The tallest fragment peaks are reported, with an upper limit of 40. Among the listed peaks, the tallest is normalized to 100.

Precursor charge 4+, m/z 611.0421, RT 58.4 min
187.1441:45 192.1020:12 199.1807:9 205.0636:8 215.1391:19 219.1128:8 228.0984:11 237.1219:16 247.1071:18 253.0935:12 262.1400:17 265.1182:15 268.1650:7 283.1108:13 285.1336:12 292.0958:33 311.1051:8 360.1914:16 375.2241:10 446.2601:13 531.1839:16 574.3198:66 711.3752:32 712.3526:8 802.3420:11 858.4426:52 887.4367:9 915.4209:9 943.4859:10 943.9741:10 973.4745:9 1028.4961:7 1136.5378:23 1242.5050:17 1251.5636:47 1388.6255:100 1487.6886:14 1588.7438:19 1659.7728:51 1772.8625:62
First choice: SGM[+15.9949]YTILATVHDYDFHGAALDK, probability 0.99
Modified residues: oxidation on M3; Theoretical neutral mass: 2440.1369 Da; Mass error: +1.0 ppm; Intensity explained: 86%; Backbone bonds with an ion: 16 of 21; Species: Sordaria macrospora; Neutral mass: 2440.139 Da; Order not fixed by the main ion series: S1-M3, Y4-T5, G17-A18, D21-K22
Ion assignments: 262.1400 y2; 375.2241 y3; 446.2601 y4; 574.3198 y6; 711.3752 y7; 858.4426 y8; 973.4745 y9; 1136.5378 y10; 1251.5636 y11; 1388.6255 y12; 1487.6886 y13; 1588.7438 y14; 1659.7728 y15; 1772.8625 y16; 943.4859 y17^2; 292.0958 b3; 228.0984 b3-CH4SO; 187.1441 int TI-CO; 205.0636 int GM[+15.9949]; 215.1391 int TI; 237.1219 int YT-CO; 247.1071 int YT-H2O; 253.0935 int HD; 265.1182 int YT; 283.1108 int M[+15.9949]Y-CO; 285.1336 int FH; 311.1051 int M[+15.9949]Y; 531.1839 int HDYD

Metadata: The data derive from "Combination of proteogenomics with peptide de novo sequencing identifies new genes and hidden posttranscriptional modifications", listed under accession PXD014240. The sample is from Sordaria macrospora. Sample conditions: strain: R19027 (wild type); genotype: wild type; genome: PRJNA391581; material: mycelium; time: 7 days; medium: BMM liquid medium; method: trypsin digestion, pH 8. Cleaved with trypsin.